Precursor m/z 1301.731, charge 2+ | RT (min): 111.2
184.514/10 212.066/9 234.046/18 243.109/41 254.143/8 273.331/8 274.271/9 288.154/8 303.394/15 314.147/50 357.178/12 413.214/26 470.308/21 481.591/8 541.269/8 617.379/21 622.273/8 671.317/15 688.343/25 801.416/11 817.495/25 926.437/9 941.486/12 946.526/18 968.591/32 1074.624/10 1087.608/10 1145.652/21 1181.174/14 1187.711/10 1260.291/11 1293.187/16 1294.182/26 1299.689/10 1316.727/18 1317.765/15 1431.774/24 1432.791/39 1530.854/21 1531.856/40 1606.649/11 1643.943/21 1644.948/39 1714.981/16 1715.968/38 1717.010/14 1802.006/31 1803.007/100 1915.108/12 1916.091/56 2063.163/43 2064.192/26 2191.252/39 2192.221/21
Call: NQAVQFISALVDELKESIFPVVR (prob. 90%)
Modified residues: none
Explained intensity: 40%
Protein: Condensin-2 complex subunit D3 (NCAPD3, P42695)
Species: Homo sapiens
Precursor neutral mass: 2601.447 Da
Assigned peaks: 243.11 = b2; 314.15 = b3; 413.21 = b4; 470.31 = y4; 541.27 = b5; 617.38 = y5; 671.32 = b6-NH3; 688.34 = b6; 801.42 = b7; 817.50 = y7; 941.49 = b9-H2O; 946.53 = y8; 1074.62 = y9; 1187.71 = y10; 1293.19 = prec-NH3^2; 1431.77 = y12; 1530.85 = y13; 1643.94 = y14; 1644.95 = y14 isotope; 1714.98 = y15; 1802.01 = y16; 1915.11 = y17

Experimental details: The biological material was derived from Homo sapiens. Conditions of this sample: material: anti-Flag immunoprecipitate from whole-cell lysate; extract: Flag affinity pull-down, SDS-PAGE gel bands. Proteolysis was carried out with trypsin. Instrument: Q Exactive HF (fragmentation by HCD).